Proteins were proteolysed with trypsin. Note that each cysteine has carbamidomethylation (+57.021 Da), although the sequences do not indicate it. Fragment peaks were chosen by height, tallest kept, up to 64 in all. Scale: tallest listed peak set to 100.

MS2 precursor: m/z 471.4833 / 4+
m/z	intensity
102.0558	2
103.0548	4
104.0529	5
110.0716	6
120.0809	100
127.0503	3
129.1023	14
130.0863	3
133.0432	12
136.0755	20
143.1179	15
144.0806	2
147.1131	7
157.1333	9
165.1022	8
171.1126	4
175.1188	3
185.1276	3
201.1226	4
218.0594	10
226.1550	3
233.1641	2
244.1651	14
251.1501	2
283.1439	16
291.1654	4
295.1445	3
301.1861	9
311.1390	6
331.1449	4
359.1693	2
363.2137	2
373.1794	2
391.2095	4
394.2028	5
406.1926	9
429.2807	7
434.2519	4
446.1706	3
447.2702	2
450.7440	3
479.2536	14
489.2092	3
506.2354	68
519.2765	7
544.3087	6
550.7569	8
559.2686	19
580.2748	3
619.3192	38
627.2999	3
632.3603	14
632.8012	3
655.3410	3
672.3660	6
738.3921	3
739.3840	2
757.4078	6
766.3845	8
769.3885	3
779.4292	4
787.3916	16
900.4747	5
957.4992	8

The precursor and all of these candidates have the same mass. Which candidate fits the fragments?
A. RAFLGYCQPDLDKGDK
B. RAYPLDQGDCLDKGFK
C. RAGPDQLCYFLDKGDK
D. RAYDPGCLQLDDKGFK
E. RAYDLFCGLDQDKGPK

Selected: E, RAYDLFCGLDQDKGPK. How many b and y ions match? 1 for A, 2 for B, 2 for C, 3 for D and 19 for E.

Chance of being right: 0.99
Marked peaks:
147.1131 → y1
244.1651 → y2
301.1861 → y3
429.2807 → y4
544.3087 → y5
672.3660 → y6
787.3916 → y7
394.2028 → y7++
900.4747 → y8
450.7440 → y8++
957.4992 → y9
479.2536 → y9++
559.2686 → y10++
373.1794 → y10+++
632.8012 → y11++
391.2095 → b3
506.2354 → b4
619.3192 → b5
766.3845 → b6
129.1023 → y1-H2O
130.0863 → y1-NH3
226.1550 → y2-H2O
655.3410 → y6-NH3
769.3885 → y7-H2O
550.7569 → y10-NH3++
489.2092 → b4-NH3
363.2137 → a3
738.3921 → a6
143.1179 → int(GL-CO)
171.1126 → int(GL)
218.0594 → int(CG)
331.1449 → int(CGL)
446.1706 → int(CGLD)
120.0809 → immonium F
133.0432 → immonium C(cam)
136.0755 → immonium Y